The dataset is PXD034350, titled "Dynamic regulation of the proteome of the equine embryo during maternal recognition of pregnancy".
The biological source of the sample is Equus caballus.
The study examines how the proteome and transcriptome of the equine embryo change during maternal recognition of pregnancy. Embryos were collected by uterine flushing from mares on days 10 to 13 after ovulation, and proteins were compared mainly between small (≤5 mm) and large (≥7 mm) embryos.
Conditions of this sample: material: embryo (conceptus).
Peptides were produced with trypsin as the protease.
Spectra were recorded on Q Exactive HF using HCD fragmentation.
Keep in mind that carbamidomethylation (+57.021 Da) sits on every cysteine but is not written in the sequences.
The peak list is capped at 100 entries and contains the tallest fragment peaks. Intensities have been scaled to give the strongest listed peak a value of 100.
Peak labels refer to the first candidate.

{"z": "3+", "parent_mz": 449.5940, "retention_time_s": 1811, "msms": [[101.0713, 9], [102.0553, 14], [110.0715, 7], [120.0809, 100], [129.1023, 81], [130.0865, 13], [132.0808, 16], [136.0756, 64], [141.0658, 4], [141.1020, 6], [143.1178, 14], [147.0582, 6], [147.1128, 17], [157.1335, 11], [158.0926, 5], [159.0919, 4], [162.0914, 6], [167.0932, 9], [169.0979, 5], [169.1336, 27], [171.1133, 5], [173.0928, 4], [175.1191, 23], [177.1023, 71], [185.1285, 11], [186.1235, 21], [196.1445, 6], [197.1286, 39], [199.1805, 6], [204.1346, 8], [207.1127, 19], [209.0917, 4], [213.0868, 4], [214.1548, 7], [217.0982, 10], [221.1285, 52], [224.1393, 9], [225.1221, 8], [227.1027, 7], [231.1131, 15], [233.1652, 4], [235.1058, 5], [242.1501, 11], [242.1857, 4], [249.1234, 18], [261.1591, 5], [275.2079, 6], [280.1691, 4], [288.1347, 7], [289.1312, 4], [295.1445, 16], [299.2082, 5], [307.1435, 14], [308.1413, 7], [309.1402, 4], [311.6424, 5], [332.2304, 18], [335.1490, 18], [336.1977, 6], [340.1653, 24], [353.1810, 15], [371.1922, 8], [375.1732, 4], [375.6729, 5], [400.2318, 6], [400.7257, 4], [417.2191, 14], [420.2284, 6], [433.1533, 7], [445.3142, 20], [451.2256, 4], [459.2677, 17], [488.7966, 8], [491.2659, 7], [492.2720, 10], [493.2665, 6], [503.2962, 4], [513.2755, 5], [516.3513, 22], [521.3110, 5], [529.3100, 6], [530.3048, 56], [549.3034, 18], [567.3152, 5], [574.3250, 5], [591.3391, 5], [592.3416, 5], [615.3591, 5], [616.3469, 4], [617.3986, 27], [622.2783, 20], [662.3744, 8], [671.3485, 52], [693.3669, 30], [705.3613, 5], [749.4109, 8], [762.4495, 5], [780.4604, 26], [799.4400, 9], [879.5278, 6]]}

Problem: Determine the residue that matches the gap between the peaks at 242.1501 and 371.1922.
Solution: The separation is 129.0421, consistent with glutamate (E) at residue mass 129.0426.

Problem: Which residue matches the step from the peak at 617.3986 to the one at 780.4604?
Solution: The match is tyrosine (Y): gap 163.0618, residue mass 163.0633.

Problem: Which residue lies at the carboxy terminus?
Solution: Residue: lysine (K).

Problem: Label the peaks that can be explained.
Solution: y(1) (147.11), y(2) (275.21), y(3) (332.23), y(4) (445.31), y(5) (516.35), y(6) (617.40), y(7) (780.46), y(8) (879.53), y(9) 2+ (488.80), b(2) (242.15), b(3) (371.19), b(5) (567.32), y(1)-H2O (129.10), y(1)-NH3 (130.09), y(7)-H2O (762.45), b(2)-H2O (224.14), b(2)-NH3 (225.12), b(3)-H2O (353.18), b(5)-H2O (549.30), a(1) (101.07), a(2) (214.15), int(LGK) (299.21), E immonium (102.06), Y immonium (136.08)

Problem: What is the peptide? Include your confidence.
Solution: QLEPVYTALGKK
Assignment confidence: 0.99

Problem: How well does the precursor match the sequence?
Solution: The error is -0.3 ppm relative to the theoretical m/z of 449.5941.

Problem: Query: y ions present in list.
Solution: y1, y2, y3, y4, y5, y6, y7, y8 and y9.

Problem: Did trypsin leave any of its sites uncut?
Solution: Count: 1. Location: after K11.